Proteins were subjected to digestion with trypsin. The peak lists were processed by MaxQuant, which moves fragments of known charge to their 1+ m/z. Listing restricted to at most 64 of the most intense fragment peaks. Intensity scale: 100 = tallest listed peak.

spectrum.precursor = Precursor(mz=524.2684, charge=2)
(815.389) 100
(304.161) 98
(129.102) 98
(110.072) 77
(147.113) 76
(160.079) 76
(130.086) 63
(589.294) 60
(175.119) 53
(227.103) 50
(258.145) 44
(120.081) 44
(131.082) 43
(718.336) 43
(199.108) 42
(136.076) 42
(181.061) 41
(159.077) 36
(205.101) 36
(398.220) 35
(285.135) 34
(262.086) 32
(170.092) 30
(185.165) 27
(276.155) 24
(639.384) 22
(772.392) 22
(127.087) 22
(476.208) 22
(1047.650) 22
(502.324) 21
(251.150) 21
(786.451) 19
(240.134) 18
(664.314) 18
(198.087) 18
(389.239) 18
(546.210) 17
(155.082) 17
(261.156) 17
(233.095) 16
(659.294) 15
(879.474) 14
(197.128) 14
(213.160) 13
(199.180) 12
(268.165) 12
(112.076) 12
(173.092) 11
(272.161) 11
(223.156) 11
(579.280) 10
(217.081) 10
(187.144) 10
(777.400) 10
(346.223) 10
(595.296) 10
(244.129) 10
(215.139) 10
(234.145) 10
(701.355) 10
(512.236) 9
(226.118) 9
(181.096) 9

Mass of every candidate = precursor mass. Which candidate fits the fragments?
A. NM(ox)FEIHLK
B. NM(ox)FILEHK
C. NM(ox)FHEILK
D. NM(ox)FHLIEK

Best fit: D

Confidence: firm
Marked peaks: 110.07 H immonium, 120.08 F immonium, 129.10 y1-H2O, 130.09 y1-NH3, 147.11 y1, 198.09 b2-CH4SO, 258.15 y2-H2O, 262.09 b2, 276.16 y2, 389.24 y3, 398.22 int. FHL, 502.32 y4, 546.21 b4, 595.30 b5-CH4SO, 639.38 y5, 659.29 b5, 786.45 y6